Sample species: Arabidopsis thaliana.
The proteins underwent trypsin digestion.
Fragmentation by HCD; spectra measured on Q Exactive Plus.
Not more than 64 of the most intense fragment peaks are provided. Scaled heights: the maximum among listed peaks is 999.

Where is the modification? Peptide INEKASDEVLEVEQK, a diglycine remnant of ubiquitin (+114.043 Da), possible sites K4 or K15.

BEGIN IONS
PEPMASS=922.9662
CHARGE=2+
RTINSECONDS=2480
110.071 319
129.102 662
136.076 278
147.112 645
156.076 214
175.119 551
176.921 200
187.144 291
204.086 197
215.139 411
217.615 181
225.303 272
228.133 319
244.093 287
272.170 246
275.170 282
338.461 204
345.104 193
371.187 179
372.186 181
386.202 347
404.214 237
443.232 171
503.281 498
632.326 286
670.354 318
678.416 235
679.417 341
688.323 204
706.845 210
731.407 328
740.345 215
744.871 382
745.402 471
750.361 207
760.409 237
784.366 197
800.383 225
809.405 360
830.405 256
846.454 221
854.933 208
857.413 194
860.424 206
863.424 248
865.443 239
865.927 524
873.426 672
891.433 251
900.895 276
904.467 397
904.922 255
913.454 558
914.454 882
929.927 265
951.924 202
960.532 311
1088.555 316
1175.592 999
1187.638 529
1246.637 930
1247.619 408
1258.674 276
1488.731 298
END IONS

The peptide is INEK(+114.04)ASDEVLEVEQK, with the modification on K4. When tested against y1 at 147.112, y10 at 1175.592 and y11 at 1246.637, the placement at K4 holds and the placement at K15 does not.

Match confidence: confident
Fragment annotation: 1175.592 [y10] | 1246.637 [y11] | 914.454 [prec-NH3^2+] | 129.102 [y1-H2O] | 147.112 [y1] | 503.281 [y4] | 745.402 [y6] | 744.871 [y12^2+] | 809.405 [y13^2+] | 386.202 [y3-H2O] | 228.133 [b2] | 670.354 [b5] | 1088.555 [y9] | 1488.731 [y12] | 632.326 [y5] | 275.170 [y2] | 404.214 [y3] | 800.383 [y13-H2O^2+] | 740.345 [b6-NH3] | 857.413 [y14-H2O^2+]